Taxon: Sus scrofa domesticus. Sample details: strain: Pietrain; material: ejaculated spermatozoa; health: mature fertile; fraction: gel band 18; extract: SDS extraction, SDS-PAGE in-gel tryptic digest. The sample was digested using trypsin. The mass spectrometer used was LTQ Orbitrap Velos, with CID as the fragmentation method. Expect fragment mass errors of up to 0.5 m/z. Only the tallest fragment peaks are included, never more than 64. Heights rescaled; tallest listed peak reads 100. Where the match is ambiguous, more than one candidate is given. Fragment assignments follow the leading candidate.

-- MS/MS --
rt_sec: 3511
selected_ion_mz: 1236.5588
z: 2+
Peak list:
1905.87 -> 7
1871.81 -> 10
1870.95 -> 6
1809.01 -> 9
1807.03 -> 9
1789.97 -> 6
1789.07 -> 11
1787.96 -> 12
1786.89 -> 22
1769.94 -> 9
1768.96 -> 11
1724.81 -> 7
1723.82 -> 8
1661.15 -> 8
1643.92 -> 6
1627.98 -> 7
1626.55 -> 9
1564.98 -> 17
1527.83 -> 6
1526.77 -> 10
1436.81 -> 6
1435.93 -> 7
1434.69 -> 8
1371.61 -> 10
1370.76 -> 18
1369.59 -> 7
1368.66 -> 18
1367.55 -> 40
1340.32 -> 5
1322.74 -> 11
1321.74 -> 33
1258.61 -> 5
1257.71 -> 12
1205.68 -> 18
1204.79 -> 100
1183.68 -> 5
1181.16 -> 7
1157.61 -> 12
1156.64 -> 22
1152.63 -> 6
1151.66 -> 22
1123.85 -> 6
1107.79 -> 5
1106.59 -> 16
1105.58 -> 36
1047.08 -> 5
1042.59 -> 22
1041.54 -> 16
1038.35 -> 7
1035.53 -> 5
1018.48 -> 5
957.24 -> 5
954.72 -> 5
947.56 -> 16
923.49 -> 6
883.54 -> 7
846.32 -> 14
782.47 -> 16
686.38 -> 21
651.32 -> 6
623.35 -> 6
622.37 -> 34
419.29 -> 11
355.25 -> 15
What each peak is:
m/z 419.29: y3
m/z 686.38: y6
m/z 846.32: y7
m/z 947.56: y8
m/z 1018.48: y9
m/z 1105.58: y10
m/z 1321.74: y12
m/z 1434.69: y13
m/z 782.47: y14 2+
m/z 1723.82: y15
m/z 1870.95: y16
m/z 1038.35: b8
m/z 1151.66: b9
m/z 1367.55: b11
m/z 1626.55: b14
m/z 1786.89: b15
m/z 1768.96: b15-H2O
m/z 1106.59: y10 isotope
m/z 1152.63: b9 isotope
m/z 1322.74: y12 isotope
m/z 1368.66: b11 isotope
m/z 1724.81: y15 isotope
m/z 1769.94: b15-H2O isotope
m/z 1787.96: b15 isotope
Candidates, best first:
#1 VKDC[+57.0215]VFC[+57.0215]ELTDSATC[+57.0215]PGIPM[+15.9949]R (prob. 50%)
#2 VKDC[+57.0215]VFC[+57.0215]ELTDSATC[+57.0215]P[+15.9949]GIPMR (prob. 45%)
#3 VKDC[+57.0215]VFC[+57.0215]ELTDSATC[+57.0215]PGIP[+15.9949]MR (prob. 5%)
Protein: Sperm acrosome associated 4 (SPACA4, D5K890)